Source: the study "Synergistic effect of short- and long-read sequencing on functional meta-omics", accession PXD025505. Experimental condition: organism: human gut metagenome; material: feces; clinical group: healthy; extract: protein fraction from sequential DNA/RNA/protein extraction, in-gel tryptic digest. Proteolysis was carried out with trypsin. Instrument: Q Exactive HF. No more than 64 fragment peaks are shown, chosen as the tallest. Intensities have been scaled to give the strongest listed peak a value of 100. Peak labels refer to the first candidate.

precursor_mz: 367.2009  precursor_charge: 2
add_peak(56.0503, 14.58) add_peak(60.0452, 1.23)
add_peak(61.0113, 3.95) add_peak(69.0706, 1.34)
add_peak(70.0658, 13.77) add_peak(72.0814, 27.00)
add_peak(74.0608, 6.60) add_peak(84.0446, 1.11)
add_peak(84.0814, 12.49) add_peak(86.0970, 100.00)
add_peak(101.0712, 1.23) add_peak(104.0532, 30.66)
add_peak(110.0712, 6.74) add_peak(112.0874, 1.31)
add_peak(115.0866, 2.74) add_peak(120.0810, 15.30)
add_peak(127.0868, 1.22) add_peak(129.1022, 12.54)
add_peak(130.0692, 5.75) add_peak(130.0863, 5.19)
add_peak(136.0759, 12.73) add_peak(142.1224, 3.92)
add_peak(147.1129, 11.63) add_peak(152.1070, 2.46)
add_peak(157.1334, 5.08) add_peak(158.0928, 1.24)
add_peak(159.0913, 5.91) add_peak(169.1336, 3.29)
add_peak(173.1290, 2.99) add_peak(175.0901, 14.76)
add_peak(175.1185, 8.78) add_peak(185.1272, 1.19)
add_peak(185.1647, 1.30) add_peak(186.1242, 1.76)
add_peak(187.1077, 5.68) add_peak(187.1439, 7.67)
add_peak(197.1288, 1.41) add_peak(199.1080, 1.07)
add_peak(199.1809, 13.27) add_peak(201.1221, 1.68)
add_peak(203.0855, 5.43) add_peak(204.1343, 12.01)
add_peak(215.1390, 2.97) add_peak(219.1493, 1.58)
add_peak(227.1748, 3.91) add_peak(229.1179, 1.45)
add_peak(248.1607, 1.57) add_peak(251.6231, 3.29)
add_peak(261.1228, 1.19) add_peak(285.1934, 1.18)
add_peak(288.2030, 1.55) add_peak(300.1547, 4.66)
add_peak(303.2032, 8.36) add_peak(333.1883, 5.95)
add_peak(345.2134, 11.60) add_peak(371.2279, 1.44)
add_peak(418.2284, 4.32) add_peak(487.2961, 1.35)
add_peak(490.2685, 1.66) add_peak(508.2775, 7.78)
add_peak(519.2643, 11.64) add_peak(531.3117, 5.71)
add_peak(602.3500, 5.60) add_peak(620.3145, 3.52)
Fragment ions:
ion	m/z
y1	147.1129
y2	204.1343
y3	303.2032
y4	418.2284
y5	531.3117
y6	602.3500
b2	203.0855
y1-18	129.1022
y1-17	130.0863
y2-18	186.1242
y2-17	187.1077
y3-18	285.1934
a2	175.0901
internal AL-28	157.1334
internal AL	185.1272
internal LD-28	201.1221
internal LD	229.1179
internal ALD	300.1547
immonium V	72.0814
immonium K-17	84.0814
immonium L/I	86.0970
immonium M	104.0532
Best match: MALDVGK (98%)
Molecular formula: C31H56N8O10S
Theoretical neutral mass: 732.3840 Da
Measured neutral mass: 732.387 Da
Order taken from the database: none